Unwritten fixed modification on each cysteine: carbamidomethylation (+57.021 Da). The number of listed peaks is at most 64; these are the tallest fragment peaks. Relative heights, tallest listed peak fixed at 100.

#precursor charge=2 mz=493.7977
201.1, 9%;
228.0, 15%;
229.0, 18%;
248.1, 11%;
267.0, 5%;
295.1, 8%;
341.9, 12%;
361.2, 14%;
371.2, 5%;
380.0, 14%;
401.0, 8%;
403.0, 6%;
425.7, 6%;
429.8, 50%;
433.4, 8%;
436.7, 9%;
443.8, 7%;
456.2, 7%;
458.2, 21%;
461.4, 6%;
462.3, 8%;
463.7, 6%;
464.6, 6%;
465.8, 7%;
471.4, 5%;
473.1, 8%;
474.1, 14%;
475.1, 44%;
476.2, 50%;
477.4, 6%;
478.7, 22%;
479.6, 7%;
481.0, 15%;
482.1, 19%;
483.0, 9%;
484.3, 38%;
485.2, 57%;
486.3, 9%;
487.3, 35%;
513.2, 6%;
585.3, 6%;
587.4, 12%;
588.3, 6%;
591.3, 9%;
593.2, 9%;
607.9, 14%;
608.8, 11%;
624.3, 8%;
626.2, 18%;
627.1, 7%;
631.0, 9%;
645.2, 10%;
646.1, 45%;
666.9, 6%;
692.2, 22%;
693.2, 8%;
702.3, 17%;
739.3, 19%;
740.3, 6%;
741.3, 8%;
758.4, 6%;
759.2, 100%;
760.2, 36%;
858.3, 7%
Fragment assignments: 248.1 (y2), 361.2 (y3), 474.1 (y4), 587.4 (y5), 702.3 (y6), 759.2 (y7), 429.8 (y8^2+), 458.2 (y9^2+), 228.0 (b3), 513.2 (b6), 626.2 (b7), 739.3 (b8), 456.2 (y4-H2O), 741.3 (y7-H2O), 267.0 (b4-H2O), 588.3 (y5 isotope), 627.1 (b7 isotope), 740.3 (b8 isotope), 760.2 (y7 isotope)
Sequence: AGVGDILITK 99%
Modifications: none
Elemental formula: C44H79N11O14
Theoretical neutral mass: 985.5808 Da
Precursor mass error: +0.1 ppm
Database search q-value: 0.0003
Taxon: Ceratopteris richardii
Observed mass: 985.581 Da

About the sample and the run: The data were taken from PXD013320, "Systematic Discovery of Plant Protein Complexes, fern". The biological material was derived from Ceratopteris richardii. Experimental condition: run type: fraction series; material: frond extract; extract: native extract, size exclusion chromatography. The protease used was trypsin. Acquired on Orbitrap Fusion. MS2 resolution: low (0.5 m/z tolerance).